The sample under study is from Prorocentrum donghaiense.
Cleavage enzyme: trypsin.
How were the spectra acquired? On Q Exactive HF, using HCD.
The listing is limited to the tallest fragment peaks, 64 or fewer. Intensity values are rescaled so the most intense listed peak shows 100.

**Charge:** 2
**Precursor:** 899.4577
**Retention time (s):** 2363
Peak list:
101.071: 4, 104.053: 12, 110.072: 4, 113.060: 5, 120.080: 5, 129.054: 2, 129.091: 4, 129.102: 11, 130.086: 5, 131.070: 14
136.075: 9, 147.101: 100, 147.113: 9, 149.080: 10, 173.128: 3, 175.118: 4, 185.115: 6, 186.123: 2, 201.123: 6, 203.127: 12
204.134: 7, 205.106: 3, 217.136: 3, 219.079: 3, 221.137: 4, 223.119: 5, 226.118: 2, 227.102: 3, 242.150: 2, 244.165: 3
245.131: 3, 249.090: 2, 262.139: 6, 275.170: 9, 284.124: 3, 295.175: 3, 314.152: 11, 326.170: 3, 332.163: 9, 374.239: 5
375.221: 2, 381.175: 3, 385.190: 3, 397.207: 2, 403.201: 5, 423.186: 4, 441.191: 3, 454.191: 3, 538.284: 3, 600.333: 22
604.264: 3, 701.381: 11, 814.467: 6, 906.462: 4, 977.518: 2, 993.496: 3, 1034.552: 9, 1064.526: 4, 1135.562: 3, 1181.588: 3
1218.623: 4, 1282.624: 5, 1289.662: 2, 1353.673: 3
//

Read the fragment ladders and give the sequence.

The precursor at m/z 899.4577, charge 2+, has a neutral mass of 1796.901 Da.

y fragments, read from the C-terminus, starting with one water and one proton (19.018):
y1 147.113: +128.095 = K
y2 204.134: +57.021 = G
y3 275.170: +71.036 = A
y4 374.239: +99.069 = V
y6 600.333: +226.094 = a mass that would fit E + P
y7 701.381: +101.048 = T
y8 814.467: +113.086 = L/I
y9 977.518: +163.051 = Y
y10 1034.552: +57.034 = G
y11 1181.588: +147.036 = M(+15.99)
y12 1282.624: +101.036 = T
y13 1353.673: +71.049 = A
Taking the last y ion from MH+ leaves 444.24 = a gap, not read here

The b series is read from the N-terminus and starts from a proton (1.007):
b2 201.123: +200.116 = a mass that would fit L/I + S, or T + V
b3 332.163: +131.040 = M

Given the precursor mass, the b ion at 332.163 and the y ion at 1353.673 break bonds that are 113.08 apart: L/I

What the steps support is [gap 200.116]MLATM(ox)GYLT[gap 226.094]VAGK; they leave the rest open. L = Leu or Ile.

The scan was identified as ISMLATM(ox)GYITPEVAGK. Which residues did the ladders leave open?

- IS: calculated 200.116, observed 200.116
- PE: calculated 226.095, observed 226.094
Whole peptide: calculated 1796.905 Da, measured 1796.901.

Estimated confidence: 99%
What each peak is: imm M at 104.053 | y1-H2O at 129.102 | y1-NH3 at 130.086 | imm Y at 136.075 | y1 at 147.113 | a2 at 173.128 | y2-H2O at 186.123 | b2 at 201.123 | y2 at 204.134 | y3 at 275.170 | b3-H2O at 314.152 | int. PEV at 326.170 | b3 at 332.163 | y4 at 374.239 | int. PEVA at 397.207 | int. SMLA at 403.201 | y6 at 600.333 | y7 at 701.381 | y8 at 814.467 | y9 at 977.518 | y10 at 1034.552 | y11 at 1181.588 | y12 at 1282.624 | y13-CH4SO at 1289.662 | y13 at 1353.673